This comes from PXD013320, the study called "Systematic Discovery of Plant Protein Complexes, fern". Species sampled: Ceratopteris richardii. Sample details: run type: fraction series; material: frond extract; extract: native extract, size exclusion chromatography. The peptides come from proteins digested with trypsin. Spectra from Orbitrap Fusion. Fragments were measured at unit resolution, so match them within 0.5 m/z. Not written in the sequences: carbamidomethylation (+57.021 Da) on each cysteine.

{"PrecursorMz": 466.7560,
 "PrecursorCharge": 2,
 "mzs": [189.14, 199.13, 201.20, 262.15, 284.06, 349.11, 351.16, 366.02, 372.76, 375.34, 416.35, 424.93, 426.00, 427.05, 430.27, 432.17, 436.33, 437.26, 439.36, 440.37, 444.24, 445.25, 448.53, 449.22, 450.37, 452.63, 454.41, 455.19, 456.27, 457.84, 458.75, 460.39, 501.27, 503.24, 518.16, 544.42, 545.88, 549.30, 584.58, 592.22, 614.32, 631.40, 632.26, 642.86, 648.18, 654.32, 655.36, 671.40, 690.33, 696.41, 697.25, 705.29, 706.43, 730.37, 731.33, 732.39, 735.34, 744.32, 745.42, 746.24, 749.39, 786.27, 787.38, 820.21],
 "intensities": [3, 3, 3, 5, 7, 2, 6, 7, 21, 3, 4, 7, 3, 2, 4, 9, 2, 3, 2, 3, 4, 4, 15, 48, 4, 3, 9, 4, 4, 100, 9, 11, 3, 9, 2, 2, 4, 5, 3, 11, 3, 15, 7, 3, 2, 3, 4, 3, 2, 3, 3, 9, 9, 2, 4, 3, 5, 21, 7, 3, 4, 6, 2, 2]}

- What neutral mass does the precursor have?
  Applying (m/z − 1.00728) × 2 yields 931.497 Da.

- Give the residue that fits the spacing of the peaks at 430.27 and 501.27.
  Gap: 71.00 | Match: alanine (A) | Residue mass: 71.04

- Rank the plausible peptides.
    STLQAGIDK (0.99)

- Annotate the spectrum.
  457.84	prec-H2O^2
744.32	y7
372.76	y7^2
631.40	y6
503.24	y5
432.17	y4
284.06	b3-H2O
745.42	y7+i
632.26	y6+i
786.27	b8
262.15	y2
430.27	b4
189.14	b2
501.27	b5
671.40	b7
654.32	b7-NH3
787.38	b8+i

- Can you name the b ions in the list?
  b2, b4, b5, b7 and b8.

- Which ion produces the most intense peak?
  Peak at m/z 457.84, assigned prec-H2O^2: the whole peptide after loss of water.

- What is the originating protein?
  Uncharacterized protein (KP509_01G061000, A0A8T2VDJ4), residues 76 to 84.

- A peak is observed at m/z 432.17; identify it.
  mz=432.17; ion=y4; description=the last 4 residues (GIDK), charge 1+